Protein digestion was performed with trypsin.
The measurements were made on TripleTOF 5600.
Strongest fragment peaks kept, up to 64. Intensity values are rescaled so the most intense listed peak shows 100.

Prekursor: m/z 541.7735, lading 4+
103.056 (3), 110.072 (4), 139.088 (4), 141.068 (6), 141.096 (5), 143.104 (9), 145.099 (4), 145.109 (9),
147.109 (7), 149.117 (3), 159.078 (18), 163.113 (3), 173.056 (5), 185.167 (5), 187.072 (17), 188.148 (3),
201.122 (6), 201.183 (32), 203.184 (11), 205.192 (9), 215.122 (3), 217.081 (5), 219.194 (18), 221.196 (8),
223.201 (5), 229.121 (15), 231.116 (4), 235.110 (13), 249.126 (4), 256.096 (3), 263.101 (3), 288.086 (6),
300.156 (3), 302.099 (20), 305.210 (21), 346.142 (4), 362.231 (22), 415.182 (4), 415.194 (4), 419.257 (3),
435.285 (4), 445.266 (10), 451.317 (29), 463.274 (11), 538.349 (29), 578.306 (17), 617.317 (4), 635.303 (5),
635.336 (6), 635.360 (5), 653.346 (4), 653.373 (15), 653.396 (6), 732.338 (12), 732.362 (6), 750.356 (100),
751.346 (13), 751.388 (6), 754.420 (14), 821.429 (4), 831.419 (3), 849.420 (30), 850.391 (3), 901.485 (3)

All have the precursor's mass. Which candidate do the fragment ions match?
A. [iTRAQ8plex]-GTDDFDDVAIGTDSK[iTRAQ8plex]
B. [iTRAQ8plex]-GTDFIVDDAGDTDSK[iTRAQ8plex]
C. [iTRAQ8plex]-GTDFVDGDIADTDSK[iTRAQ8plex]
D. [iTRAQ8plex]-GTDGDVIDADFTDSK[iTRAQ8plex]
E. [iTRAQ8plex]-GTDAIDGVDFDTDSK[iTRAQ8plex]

D, sequence [iTRAQ8plex]-GTDGDVIDADFTDSK[iTRAQ8plex].

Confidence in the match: near certain, 99%
Fragment assignments: internal DG 173.056, internal DA 187.072, internal TD 217.081, internal DF 263.101, internal IDA 300.156, internal DAD 302.099, intact tag 305.210, b(1) 362.231, internal IDAD 415.182, a(2) 435.285, b(2)-H2O 445.266, y(1) 451.317, b(2) 463.274, y(2) 538.349, b(3) 578.306, b(4)-H2O 617.317, b(4) 635.336, y(3)-H2O 635.360, y(3) 653.373, b(5)-H2O 732.338, b(5) 750.356, y(4) 754.420, a(6) 821.429, b(6)-H2O 831.419, b(6) 849.420, y(5) 901.485